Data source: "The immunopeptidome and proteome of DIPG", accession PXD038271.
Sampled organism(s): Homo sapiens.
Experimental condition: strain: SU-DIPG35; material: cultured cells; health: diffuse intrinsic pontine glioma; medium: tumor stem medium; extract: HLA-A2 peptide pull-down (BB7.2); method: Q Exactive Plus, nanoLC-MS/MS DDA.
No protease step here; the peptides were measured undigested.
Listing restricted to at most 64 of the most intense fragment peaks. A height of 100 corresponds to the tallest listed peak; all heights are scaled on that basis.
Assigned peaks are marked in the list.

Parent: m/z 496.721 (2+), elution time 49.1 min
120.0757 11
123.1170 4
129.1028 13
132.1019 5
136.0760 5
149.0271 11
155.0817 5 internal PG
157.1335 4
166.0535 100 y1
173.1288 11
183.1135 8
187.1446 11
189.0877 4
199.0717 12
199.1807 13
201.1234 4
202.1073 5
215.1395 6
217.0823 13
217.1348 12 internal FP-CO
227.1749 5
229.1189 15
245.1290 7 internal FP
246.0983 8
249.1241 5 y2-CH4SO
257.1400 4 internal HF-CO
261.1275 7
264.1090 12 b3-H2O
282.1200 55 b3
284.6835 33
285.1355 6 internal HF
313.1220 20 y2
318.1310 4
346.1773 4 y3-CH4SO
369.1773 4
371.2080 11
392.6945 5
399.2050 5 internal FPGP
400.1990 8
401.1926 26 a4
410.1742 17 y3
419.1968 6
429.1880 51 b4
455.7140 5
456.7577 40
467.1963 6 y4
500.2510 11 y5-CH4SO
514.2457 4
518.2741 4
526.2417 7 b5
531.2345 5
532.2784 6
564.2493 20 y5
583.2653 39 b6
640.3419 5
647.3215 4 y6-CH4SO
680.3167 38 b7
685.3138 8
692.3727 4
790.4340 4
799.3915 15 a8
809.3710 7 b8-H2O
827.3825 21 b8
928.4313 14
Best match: GSHFPGPFM(+15.99) (high)
Explained intensity: 59%
From protein: Gamma-interferon-inducible protein 16 (IFI16, Q16666)
Organism: Homo sapiens
Measured neutral mass: 991.427 Da
Order not shown by the fragments: G1-H3